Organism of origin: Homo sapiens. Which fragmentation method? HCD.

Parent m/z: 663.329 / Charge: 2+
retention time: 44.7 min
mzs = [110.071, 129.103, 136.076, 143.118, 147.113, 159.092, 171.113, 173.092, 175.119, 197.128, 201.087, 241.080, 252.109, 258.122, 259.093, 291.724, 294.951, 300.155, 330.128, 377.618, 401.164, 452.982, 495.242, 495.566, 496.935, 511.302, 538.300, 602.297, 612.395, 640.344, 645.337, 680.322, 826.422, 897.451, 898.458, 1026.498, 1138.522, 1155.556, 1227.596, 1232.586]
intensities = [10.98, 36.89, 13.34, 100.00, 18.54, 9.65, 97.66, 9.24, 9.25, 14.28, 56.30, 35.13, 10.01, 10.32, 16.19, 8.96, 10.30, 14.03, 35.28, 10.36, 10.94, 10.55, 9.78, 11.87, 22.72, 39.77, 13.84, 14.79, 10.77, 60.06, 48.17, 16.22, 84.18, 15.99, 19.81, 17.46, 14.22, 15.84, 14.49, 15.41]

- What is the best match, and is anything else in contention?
  VAEEAWENHLK
Chance of being right: 0.99

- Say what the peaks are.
  - 143.118: a2
- 171.113: b2
- 826.422: y6
- 640.344: y5
- 201.087: int. AE
- 511.302: y4
- 129.103: y1-H2O
- 330.128: int. AEE
- 241.080: int. EE-H2O
- 147.113: y1
- 1026.498: y8
- 259.093: int. EE
- 897.451: y7
- 1155.556: y9
- 1138.522: y9-NH3
- 300.155: b3
- 110.071: Imm-H
- 401.164: int. AEEA
- 258.122: int. AW
- 252.109: int. NH
- 159.092: Imm-W
- 173.092: int. AE-CO

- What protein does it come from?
  Ubiquitin carboxyl-terminal hydrolase 15 (USP15, Q9Y4E8), residues 418 to 428.